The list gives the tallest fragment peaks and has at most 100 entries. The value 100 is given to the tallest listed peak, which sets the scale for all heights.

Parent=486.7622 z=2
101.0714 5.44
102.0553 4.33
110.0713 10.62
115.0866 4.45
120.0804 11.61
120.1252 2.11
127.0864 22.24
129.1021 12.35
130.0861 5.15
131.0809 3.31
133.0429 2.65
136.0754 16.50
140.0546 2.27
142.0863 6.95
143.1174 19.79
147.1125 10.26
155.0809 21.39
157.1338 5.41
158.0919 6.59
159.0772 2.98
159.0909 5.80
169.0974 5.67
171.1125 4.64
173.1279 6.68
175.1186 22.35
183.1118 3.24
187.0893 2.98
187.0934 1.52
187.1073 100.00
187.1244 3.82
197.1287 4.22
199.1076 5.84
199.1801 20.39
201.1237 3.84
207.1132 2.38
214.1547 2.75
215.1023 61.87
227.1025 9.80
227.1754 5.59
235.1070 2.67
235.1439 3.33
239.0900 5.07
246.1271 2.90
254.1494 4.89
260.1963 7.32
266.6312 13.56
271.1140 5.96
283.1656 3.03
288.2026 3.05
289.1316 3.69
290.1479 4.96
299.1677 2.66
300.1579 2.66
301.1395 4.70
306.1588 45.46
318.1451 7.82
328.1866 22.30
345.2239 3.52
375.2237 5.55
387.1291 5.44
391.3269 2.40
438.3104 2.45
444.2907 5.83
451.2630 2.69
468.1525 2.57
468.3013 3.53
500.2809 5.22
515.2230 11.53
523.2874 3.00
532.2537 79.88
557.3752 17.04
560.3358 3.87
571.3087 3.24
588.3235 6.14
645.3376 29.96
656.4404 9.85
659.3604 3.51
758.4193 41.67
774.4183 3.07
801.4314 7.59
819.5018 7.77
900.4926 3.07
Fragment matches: 175.1186 -> y1; 288.2026 -> y2; 345.2239 -> y3; 758.4193 -> y7; 215.1023 -> b2; 328.1866 -> b3; 158.0919 -> y1-NH3; 187.1073 -> a2
Best hit: DVLNDAGLR (high, 90%)
Modifications: none
Molecular formula: C40H69N13O15
Precursor error: +6.4 ppm
Bond coverage: 5 of 8

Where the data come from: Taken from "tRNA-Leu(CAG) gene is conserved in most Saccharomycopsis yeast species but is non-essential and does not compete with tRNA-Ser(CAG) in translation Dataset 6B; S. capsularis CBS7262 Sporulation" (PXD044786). The sample material stems from Saccharomycopsis capsularis. The study asks whether the tRNA-Leu(CAG) gene retained in Saccharomycopsis yeasts is used in translation, which would give Leu at CUG codons instead of the usual Ser. This dataset holds proteomes of sporulating Saccharomycopsis capsularis strain CBS7262 cells, analysed as fractionated peptides or whole cell lysate, to check the amino acid decoded at CUG sites. The peptides come from proteins digested with trypsin. Precursors were fragmented using HCD; instrument: Q Exactive.